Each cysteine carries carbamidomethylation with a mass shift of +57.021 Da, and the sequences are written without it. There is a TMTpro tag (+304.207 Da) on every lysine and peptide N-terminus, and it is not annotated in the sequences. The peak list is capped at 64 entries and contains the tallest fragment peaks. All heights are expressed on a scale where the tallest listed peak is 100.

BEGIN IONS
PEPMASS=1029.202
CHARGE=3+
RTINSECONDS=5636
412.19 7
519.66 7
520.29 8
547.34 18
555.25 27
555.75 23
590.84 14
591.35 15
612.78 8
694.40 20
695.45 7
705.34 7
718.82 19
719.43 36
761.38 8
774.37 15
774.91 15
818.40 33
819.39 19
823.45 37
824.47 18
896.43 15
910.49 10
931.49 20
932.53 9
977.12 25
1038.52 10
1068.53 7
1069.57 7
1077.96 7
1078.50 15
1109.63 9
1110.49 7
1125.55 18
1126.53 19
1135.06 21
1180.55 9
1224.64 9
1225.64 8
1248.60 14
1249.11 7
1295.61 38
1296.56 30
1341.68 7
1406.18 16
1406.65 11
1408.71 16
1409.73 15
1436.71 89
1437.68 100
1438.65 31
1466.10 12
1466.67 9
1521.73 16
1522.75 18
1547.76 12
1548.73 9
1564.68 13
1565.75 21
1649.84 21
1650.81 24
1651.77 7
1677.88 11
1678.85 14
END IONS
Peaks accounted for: [(591.35, "y4"), (761.38, "y6"), (818.40, "y7"), (931.49, "y8"), (1068.53, "y9"), (1125.55, "y10"), (1224.64, "y11"), (612.78, "y11^2+"), (1436.71, "y13"), (718.82, "y13^2+"), (1564.68, "y14"), (1677.88, "y15"), (896.43, "y16^2+"), (547.34, "b2"), (694.40, "b3"), (823.45, "b4"), (412.19, "b4^2+"), (910.49, "b5"), (1038.52, "b6"), (519.66, "b6^2+"), (1109.63, "b7"), (1180.55, "b8"), (590.84, "b8^2+"), (1295.61, "b9"), (1408.71, "b10"), (1521.73, "b11"), (1649.84, "b12"), (1078.50, "b17^2+"), (1135.06, "b18^2+"), (1248.60, "b21^2+"), (1341.68, "b22^2+"), (1406.18, "b23^2+"), (1547.76, "y14-17"), (695.45, "b3 M+1"), (819.39, "y7 M+1"), (824.47, "b4 M+1"), (932.53, "y8 M+1"), (1110.49, "b7 M+1"), (1225.64, "y11 M+1"), (1296.56, "b9 M+1"), (1409.73, "b10 M+1"), (1437.68, "y13 M+1"), (1522.75, "b11 M+1"), (1548.73, "y14-17 M+1"), (1650.81, "b12 M+1"), (1678.85, "y15 M+1")]
Match: ELFESQAADIIQPDVGHIGGIWETR
Match confidence: 0.99
PTMs: only the fixed ones
Chemical formula: C132[13C]7H214N34[15N]2O43
Observed mass: 3084.584 Da

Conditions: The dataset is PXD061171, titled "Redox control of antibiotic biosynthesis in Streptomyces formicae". The biological material was derived from Streptomyces formicae. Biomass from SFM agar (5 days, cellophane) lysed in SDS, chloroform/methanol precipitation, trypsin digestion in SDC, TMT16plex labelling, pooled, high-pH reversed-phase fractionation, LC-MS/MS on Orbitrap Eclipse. Sample details: material: whole-cell biomass; medium: SFM agar; time: 5 days growth. Digestion: trypsin. Spectra from Orbitrap Eclipse, fragmentation method CID. The fragment scans are low resolution (about ±0.5 m/z).